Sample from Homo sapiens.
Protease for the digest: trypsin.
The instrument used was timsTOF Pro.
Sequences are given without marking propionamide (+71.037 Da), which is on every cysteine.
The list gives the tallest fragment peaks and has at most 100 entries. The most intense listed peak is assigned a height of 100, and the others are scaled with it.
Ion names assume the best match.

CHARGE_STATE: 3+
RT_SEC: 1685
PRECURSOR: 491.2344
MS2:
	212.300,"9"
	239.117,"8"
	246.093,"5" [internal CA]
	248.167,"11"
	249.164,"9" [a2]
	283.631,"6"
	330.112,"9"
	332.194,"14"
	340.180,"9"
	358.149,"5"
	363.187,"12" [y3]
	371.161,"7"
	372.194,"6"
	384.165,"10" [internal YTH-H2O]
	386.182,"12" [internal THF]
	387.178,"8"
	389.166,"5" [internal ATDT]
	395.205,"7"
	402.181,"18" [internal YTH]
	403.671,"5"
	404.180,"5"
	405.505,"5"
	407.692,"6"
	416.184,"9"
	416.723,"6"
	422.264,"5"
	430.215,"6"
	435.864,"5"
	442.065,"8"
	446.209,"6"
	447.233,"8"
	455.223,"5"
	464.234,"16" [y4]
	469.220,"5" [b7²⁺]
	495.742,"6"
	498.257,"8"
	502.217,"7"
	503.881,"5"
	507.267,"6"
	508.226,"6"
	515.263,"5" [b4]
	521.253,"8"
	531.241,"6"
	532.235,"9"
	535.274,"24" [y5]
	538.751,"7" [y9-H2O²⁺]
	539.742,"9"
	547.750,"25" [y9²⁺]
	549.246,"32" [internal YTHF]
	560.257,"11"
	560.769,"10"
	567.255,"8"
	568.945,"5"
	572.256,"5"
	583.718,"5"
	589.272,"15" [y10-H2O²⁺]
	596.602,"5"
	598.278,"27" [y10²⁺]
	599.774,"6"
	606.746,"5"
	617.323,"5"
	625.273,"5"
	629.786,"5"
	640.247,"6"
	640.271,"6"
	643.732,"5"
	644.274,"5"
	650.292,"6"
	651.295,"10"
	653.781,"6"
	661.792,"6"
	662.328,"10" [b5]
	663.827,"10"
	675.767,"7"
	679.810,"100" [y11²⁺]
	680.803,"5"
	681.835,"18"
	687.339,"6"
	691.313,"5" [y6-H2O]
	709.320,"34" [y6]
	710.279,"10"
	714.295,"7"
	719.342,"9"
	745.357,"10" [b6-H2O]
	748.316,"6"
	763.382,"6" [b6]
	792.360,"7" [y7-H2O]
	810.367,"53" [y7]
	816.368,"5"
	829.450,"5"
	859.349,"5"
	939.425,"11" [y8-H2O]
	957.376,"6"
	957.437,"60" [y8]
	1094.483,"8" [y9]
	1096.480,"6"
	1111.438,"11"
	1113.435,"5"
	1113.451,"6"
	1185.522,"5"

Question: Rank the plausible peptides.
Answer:
1. IYTHFTCATDTK, 99%

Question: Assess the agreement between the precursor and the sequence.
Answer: Computed m/z 491.2344, giving 0.0 ppm error.

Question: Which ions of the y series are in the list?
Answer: y3, y4, y5, y6, y7, y8, y9, y10 and y11.

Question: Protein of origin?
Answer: Guanine nucleotide-binding protein G(i) subunit alpha-3 (GNAI3, P08754), residues 319 to 330; number of other genes with the same peptide: 2.